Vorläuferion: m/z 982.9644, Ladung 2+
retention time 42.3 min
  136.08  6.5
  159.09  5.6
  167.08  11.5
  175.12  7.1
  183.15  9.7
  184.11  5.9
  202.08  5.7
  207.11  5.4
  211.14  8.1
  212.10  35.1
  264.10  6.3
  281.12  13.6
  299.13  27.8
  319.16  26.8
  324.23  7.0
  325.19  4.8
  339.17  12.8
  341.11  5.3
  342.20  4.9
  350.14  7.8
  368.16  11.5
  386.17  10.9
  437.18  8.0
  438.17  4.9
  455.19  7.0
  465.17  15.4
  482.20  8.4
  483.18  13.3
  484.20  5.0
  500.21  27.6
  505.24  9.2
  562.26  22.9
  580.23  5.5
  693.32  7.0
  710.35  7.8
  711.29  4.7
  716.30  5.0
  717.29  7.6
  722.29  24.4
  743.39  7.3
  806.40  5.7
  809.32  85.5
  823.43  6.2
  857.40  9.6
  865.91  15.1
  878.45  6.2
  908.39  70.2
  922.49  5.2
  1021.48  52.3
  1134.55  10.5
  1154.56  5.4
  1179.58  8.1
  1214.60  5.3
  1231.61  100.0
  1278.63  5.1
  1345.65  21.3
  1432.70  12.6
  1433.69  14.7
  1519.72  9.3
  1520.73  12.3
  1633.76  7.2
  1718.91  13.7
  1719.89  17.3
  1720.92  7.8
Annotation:
ion	m/z
y2 +D(cam)K	319.16
y3 +W	505.24
y4 +G	562.26
y5 +C(cam)	722.29
y6 +S	809.32
y7 +V	908.39
y8 +I	1021.48
y9 +I	1134.55
y10 +P	1231.61
y11 +N	1345.65
y12 +S	1432.70
y13 +S	1519.72
y14 +N	1633.76
y15++ +P	865.91
y10-NH3	1214.60
y15-NH3++	857.40
b7-H2O	716.30
a2	207.11
internal PI-CO	183.15
internal PN-CO	184.11
internal NS	202.08
internal PI	211.14
internal PN	212.10
internal SPN-H2O	281.12
internal SPN	299.13
internal PII	324.23
internal NPI	325.19
internal SPNS	386.17
internal PNSSN	500.21
imm W	159.09
y13 isotope	1520.73
Matches:
1) FSPNSSNPIIVSC(cam)GWD(cam)K: 70%
2) none of these: 30%

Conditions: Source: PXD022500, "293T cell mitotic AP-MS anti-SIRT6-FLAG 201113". Taxonomy: Homo sapiens. Conditions of this sample: strain: HEK293T; material: cells; treatment: paclitaxel (mitotic arrest); time: mitosis; medium: DMEM with 10% fetal bovine serum; extract: anti-FLAG immunoprecipitation, in-gel digest. Protein cleavage by trypsin. The instrument was Q Exactive HF, and the fragmentation method was HCD.